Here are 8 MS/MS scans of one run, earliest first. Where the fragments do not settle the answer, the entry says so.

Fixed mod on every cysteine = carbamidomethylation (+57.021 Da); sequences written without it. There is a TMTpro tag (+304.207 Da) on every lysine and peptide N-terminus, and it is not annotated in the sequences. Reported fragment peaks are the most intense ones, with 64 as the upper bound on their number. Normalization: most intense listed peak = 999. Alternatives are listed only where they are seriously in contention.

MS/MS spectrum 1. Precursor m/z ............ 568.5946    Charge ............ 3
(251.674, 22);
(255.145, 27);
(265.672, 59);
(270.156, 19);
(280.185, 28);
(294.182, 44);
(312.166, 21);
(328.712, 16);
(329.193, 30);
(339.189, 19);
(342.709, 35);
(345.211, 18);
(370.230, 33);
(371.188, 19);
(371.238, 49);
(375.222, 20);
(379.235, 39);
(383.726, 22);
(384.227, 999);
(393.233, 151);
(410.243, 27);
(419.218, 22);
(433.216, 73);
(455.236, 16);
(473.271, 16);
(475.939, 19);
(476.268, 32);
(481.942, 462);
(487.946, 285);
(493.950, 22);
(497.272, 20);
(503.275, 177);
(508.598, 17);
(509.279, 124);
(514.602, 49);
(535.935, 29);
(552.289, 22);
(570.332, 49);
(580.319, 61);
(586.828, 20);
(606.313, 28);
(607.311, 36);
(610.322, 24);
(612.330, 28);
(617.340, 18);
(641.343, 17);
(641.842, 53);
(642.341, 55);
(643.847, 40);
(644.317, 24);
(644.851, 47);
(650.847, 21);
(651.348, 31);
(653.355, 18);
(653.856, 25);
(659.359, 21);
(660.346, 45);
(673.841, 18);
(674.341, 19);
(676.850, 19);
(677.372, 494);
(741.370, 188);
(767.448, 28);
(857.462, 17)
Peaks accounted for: {"329.193": "y3", "644.317": "y6", "741.370": "y7", "371.188": "y7 2+", "255.145": "y2-NH3", "312.166": "y3-NH3", "580.319": "y6-CH4SO", "677.372": "y7-CH4SO", "339.189": "y7-CH4SO 2+", "265.672": "b2-H3PO4 2+", "294.182": "b3-H3PO4 2+", "342.709": "b4-H3PO4 2+", "433.216": "b5-H3PO4 2+", "535.935": "p-H3PO4 3+"}
Candidate: S(+79.97)RGPT(+79.97)PPAM(+15.99)GPR (high, 90%)
Elemental formula: C59[13C]7H113N19[15N]2O25P2S; Calculated monoisotopic mass: 1702.7588 Da; Mass error: +1.9 ppm; Explained intensity: 25%

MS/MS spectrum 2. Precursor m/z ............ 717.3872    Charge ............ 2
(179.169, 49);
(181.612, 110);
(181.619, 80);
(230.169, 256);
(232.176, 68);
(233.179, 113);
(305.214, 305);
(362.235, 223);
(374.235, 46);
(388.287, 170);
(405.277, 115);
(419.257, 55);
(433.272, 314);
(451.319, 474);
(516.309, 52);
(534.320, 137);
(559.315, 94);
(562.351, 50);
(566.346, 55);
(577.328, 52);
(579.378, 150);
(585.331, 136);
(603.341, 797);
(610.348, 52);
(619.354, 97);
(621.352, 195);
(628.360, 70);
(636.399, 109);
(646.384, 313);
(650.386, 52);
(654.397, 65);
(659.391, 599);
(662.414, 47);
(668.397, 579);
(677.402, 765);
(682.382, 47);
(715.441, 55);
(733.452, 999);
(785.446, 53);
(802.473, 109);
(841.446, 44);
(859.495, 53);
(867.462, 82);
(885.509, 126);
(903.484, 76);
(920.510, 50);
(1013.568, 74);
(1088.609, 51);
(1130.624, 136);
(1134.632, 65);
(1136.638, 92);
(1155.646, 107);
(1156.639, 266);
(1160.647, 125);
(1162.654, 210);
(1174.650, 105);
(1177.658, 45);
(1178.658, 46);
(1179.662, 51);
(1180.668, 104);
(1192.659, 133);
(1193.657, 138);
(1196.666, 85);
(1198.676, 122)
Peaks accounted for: {"451.319": "y1", "579.378": "y2", "636.399": "y3", "733.452": "y4", "362.235": "b1", "433.272": "b2", "534.320": "b3", "562.351": "y2-NH3", "715.441": "y4-H2O", "802.473": "y5-H3PO4", "516.309": "b3-H2O", "603.341": "b4-H3PO4", "405.277": "a2", "668.397": "p-H3PO4 2+", "305.214": "tag ion"}
Candidate: GATS(+79.97)PGQK (very high, 99%)
Elemental formula: C46[13C]14H103N12[15N]4O21P; Calculated monoisotopic mass: 1432.7572 Da; Mass error: +1.8 ppm; Explained intensity: 43%

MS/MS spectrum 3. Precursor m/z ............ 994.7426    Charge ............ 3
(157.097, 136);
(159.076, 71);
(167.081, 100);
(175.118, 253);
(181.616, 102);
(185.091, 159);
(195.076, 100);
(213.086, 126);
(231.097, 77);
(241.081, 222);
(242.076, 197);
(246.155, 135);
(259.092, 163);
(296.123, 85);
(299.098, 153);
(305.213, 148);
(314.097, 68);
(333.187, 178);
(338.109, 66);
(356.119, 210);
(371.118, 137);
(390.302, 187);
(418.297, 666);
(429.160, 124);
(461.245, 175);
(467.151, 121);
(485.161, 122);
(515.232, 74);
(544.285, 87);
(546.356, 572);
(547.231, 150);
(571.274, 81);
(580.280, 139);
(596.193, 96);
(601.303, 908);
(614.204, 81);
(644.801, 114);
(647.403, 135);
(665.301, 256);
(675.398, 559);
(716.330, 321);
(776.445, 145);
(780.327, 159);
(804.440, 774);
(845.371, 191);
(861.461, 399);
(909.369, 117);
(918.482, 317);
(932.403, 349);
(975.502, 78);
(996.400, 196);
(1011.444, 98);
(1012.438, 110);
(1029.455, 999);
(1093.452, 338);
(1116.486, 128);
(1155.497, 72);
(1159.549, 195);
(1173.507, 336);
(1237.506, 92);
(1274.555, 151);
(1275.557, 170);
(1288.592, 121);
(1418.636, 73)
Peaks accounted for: {"175.118": "y1", "246.155": "y2", "333.187": "y3", "461.245": "y4", "665.301": "y6", "780.327": "y7", "909.369": "y8", "996.400": "y9", "1093.452": "y10", "547.231": "y10 2+", "1237.506": "y12", "418.297": "b1", "546.356": "b2", "675.398": "b3", "804.440": "b4", "861.461": "b5", "918.482": "b6", "975.502": "b7", "544.285": "y5-CH4SO", "601.303": "y6-CH4SO", "716.330": "y7-CH4SO", "845.371": "y8-CH4SO", "932.403": "y9-CH4SO", "1029.455": "y10-CH4SO", "515.232": "y10-CH4SO 2+", "1116.486": "y11-CH4SO", "1173.507": "y12-CH4SO", "1274.555": "y13-CH4SO", "1159.549": "b9-H3PO4", "1288.592": "b10-H3PO4", "390.302": "a1", "647.403": "a3", "776.445": "a4", "157.097": "int. SP-CO", "159.076": "int. TG", "167.081": "int. SP-H2O", "185.091": "int. SP", "213.086": "int. ET-H2O", "231.097": "int. ET", "241.081": "int. EE-H2O", "259.092": "int. EE", "429.160": "int. PSED", "305.213": "tag ion", "1275.557": "y13-CH4SO iso1"}
Candidate: LQEEGGGS(+79.97)DEEETGSPSEDGM(+15.99)QSAR (very high, 99%)
Elemental formula: C107[13C]7H182N31[15N]2O56PS; Calculated monoisotopic mass: 2981.2042 Da; Mass error: +0.6 ppm; Explained intensity: 83%

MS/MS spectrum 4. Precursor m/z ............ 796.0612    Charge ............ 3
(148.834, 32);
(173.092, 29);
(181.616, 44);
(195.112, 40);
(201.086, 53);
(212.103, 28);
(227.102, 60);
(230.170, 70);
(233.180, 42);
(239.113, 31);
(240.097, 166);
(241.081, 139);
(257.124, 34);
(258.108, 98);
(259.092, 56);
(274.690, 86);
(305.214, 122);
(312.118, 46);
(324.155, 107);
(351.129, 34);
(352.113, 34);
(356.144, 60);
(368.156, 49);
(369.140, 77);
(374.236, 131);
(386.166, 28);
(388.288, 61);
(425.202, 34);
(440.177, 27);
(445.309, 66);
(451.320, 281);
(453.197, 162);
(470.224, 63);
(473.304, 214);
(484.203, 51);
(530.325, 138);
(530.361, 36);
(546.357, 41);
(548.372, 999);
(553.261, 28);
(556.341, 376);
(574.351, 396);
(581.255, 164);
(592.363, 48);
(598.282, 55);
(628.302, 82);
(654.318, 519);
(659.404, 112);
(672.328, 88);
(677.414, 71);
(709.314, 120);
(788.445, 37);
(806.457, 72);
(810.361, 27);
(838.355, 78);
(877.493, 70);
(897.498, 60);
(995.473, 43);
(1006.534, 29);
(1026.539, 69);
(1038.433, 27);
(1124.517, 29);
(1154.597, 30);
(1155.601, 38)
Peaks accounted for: {"451.320": "y1", "548.372": "y2", "274.690": "y2 2+", "677.414": "y3", "806.457": "y4", "877.493": "y5", "1006.534": "y6", "672.328": "b3", "995.473": "b6", "1124.517": "b7", "530.361": "y2-H2O", "659.404": "y3-H2O", "788.445": "y4-H2O", "473.304": "b2-H3PO4", "574.351": "b3-H3PO4", "654.318": "b3-H2O", "897.498": "b6-H3PO4", "1026.539": "b7-H3PO4", "1154.597": "b8-H3PO4", "173.092": "int. EA-CO", "195.112": "int. PP", "201.086": "int. EA", "227.102": "int. PE", "240.097": "int. EQ-H2O", "241.081": "int. EE-H2O", "257.124": "int. QQ", "258.108": "int. EQ", "259.092": "int. EE", "324.155": "int. PPE", "356.144": "int. PEE", "368.156": "int. EQQ-H2O", "386.166": "int. EQQ", "425.202": "int. TPPE", "453.197": "int. PPEE", "484.203": "int. PEEQ", "581.255": "int. PPEEQ", "709.314": "int. PPEEQQ", "305.214": "tag ion", "1155.601": "b8-H3PO4 iso1"}
Candidate: S(+79.97)VTPPEEQQEAEEPK (very high, 98%)
Elemental formula: C87[13C]14H163N20[15N]4O39P; Calculated monoisotopic mass: 2385.1598 Da; Mass error: +0.8 ppm; Explained intensity: 74%

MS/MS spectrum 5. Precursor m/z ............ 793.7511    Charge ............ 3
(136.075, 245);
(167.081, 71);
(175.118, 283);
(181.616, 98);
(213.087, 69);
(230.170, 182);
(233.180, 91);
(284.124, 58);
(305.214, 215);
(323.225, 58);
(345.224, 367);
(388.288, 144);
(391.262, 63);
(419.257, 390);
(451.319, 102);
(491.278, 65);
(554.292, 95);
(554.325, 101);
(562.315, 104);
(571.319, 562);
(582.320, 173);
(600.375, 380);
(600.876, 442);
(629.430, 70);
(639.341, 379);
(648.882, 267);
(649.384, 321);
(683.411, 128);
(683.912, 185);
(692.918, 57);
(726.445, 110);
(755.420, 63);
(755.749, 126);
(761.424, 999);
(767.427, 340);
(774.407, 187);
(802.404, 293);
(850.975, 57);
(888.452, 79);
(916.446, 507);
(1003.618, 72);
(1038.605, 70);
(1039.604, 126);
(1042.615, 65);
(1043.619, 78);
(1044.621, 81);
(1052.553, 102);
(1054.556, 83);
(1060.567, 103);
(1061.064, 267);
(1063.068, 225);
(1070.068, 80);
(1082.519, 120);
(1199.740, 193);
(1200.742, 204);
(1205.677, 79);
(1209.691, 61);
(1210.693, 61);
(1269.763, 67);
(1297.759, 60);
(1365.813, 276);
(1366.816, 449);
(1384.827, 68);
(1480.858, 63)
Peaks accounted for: {"175.118": "y1", "345.224": "y3", "571.319": "y5", "1003.618": "y6", "1199.740": "y8", "600.375": "y8 2+", "419.257": "b1", "582.320": "b2", "639.341": "b3", "802.404": "b4", "916.446": "b5", "554.292": "y5-NH3", "1365.813": "y10-H3PO4", "683.411": "y10-H3PO4 2+", "1082.519": "b7-H3PO4", "391.262": "a1", "554.325": "a2", "774.407": "a4", "888.452": "a5", "284.124": "int. PEG", "629.430": "int. PVK", "136.075": "immonium Y", "305.214": "tag ion", "600.876": "y8 2+ iso1", "683.912": "y10-H3PO4 2+ iso1", "1200.742": "y8 iso1", "1366.816": "y10-H3PO4 iso1"}
Candidate: NYGYNPS(+79.97)PVKPEGLR (very high, 99%)
Elemental formula: C92[13C]14H166N23[15N]4O32P; Calculated monoisotopic mass: 2378.2281 Da; Mass error: +1.4 ppm; Explained intensity: 56%

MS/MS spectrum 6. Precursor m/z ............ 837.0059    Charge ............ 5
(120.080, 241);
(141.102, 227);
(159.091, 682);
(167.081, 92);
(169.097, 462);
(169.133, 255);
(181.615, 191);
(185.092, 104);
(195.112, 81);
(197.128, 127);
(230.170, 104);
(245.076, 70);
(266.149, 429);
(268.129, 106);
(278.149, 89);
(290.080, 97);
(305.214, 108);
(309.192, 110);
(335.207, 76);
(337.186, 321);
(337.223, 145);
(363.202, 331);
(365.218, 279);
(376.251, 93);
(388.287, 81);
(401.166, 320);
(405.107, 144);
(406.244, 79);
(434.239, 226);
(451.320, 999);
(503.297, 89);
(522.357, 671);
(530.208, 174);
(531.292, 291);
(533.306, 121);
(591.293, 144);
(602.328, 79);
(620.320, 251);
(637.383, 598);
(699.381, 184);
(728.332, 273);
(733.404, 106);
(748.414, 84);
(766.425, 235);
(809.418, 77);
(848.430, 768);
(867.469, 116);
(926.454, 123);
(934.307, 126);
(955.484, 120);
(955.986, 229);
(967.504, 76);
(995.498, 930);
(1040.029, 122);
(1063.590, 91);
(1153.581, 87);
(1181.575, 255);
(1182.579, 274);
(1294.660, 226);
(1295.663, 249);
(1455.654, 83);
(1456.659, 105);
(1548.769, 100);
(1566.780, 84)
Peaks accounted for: {"451.320": "y1", "522.357": "y2", "637.383": "y3", "766.425": "y4", "926.454": "y5", "1455.654": "y10", "728.332": "y10 2+", "376.251": "b1", "620.320": "b3", "733.404": "b4", "848.430": "b5", "995.498": "b6", "1181.575": "b7", "1294.660": "b8", "748.414": "y4-H2O", "967.504": "a6", "1153.581": "a7", "141.102": "int. PA-CO", "167.081": "int. PS-H2O", "169.097": "int. PA", "169.133": "int. PV-CO", "185.092": "int. PS", "195.112": "int. PP", "197.128": "int. PV", "245.076": "int. ED", "266.149": "int. PPA", "290.080": "int. EC", "337.186": "int. PAPA", "363.202": "int. PPPA", "365.218": "int. PAPV", "401.166": "int. PSTD", "405.107": "int. DEC", "434.239": "int. PPAPA", "530.208": "int. PSTDE", "531.292": "int. PPPAPA", "533.306": "int. PAPAPV", "120.080": "immonium F", "159.091": "immonium W", "305.214": "tag ion", "1182.579": "b7 iso1", "1295.663": "b8 iso1", "1456.659": "y10 iso1"}
Candidate: AEDLDFWLSTT(+79.97)PPPAPAPAPAPVPSTDECEDAK (low, 55%); else AEDLDFWLS(+79.97)TTPPPAPAPAPAPVPSTDECEDAK (very low, 20%); else AEDLDFWLST(+79.97)TPPPAPAPAPAPVPSTDECEDAK (very low, 15%)
Positional isomers that this scan does not fully resolve.

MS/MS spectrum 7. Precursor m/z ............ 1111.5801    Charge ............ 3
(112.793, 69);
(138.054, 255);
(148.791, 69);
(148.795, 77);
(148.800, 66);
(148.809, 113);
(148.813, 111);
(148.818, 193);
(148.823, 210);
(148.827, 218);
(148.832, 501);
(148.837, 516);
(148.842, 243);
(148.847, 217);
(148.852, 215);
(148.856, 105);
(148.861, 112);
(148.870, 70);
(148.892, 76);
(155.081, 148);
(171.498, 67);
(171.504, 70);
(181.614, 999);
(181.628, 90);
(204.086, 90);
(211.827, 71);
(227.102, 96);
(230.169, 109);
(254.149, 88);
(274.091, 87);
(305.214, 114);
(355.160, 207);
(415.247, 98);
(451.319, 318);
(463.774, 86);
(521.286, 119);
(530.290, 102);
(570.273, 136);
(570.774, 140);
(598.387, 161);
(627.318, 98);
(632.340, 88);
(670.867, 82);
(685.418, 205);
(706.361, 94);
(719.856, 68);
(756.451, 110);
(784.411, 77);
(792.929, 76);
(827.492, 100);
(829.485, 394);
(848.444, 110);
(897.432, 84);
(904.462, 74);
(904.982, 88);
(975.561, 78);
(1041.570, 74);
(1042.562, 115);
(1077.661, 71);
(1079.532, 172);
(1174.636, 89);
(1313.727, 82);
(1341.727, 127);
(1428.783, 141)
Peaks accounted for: {"451.319": "y1", "598.387": "y2", "685.418": "y3", "756.451": "y4", "827.492": "y5", "1174.636": "y8", "570.273": "b7 2+", "719.856": "b9 2+", "829.485": "b5-H3PO4", "415.247": "b5-H3PO4 2+", "463.774": "b6-H3PO4 2+", "1041.570": "b7-H3PO4", "521.286": "b7-H3PO4 2+", "670.867": "b9-H3PO4 2+", "254.149": "int. PGV", "355.160": "int. PEQ", "305.214": "tag ion", "570.774": "b7 2+ iso1"}
Candidate: LDRAS(+79.97)PDLWPEQLPGVAEFAASFK (high, 90%)
Elemental formula: C138[13C]14H233N32[15N]4O45P; Calculated monoisotopic mass: 3331.7139 Da; Mass error: +1.4 ppm; Explained intensity: 27%

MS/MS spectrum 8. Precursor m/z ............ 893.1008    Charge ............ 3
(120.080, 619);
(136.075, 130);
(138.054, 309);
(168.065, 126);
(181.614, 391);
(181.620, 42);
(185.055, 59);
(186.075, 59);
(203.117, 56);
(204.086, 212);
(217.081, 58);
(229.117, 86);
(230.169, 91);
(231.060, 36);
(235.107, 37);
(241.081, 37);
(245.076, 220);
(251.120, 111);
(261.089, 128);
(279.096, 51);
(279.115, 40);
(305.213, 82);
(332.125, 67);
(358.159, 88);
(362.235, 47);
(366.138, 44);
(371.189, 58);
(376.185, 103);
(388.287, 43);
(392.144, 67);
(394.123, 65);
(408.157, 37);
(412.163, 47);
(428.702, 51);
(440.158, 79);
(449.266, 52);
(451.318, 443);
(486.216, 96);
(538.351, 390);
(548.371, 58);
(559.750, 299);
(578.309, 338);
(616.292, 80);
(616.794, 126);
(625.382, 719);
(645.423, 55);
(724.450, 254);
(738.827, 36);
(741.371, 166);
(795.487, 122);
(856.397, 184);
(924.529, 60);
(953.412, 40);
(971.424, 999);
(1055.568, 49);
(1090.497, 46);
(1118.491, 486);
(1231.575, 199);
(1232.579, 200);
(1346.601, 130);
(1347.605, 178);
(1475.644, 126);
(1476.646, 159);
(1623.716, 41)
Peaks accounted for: {"451.318": "y1", "538.351": "y2", "625.382": "y3", "724.450": "y4", "795.487": "y5", "924.529": "y6", "1055.568": "y7", "362.235": "b1", "449.266": "b2", "578.309": "b3", "741.371": "b4", "856.397": "b5", "971.424": "b6", "1118.491": "b7", "1231.575": "b8", "1346.601": "b9", "1475.644": "b10", "953.412": "b6-H2O", "1090.497": "a7", "217.081": "int. SE", "229.117": "int. LD", "231.060": "int. DD", "245.076": "int. DE", "251.120": "int. FM-CO", "261.089": "int. ME", "279.096": "int. YD", "279.115": "int. FM", "332.125": "int. MEA", "358.159": "int. LDE", "376.185": "int. DFL", "392.144": "int. DEF", "394.123": "int. YDD", "408.157": "int. EFM", "120.080": "immonium F", "136.075": "immonium Y", "305.213": "tag ion", "1232.579": "b8 iso1", "1347.605": "b9 iso1", "1476.646": "b10 iso1"}
Candidate: GSEYDDFLDEFMEAVSSK (very high, 99%)
Elemental formula: C106[13C]14H179N21[15N]4O41S; Calculated monoisotopic mass: 2676.2762 Da; Mass error: +1.6 ppm; Explained intensity: 74%

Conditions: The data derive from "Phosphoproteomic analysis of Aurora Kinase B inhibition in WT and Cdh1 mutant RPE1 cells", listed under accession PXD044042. Material from Homo sapiens was analysed. The study asks how inhibition of Aurora kinase B with barasertib changes protein phosphorylation in wild-type and Cdh1 mutant RPE1 cells. Conditions were multiplexed with TMT16 labelling, and phosphopeptides were enriched and analysed; both runs hold the pooled labelled mix. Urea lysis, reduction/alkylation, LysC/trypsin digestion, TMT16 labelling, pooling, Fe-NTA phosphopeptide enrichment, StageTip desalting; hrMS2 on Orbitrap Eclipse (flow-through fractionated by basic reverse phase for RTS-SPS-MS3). Recorded for this sample: strain: RPE1; material: cells; tmt mix: wild type and Cdh1 mutant, barasertib and untreated. Peptides were produced with trypsin as the protease. Mass spectrometer Orbitrap Eclipse, fragmentation HCD.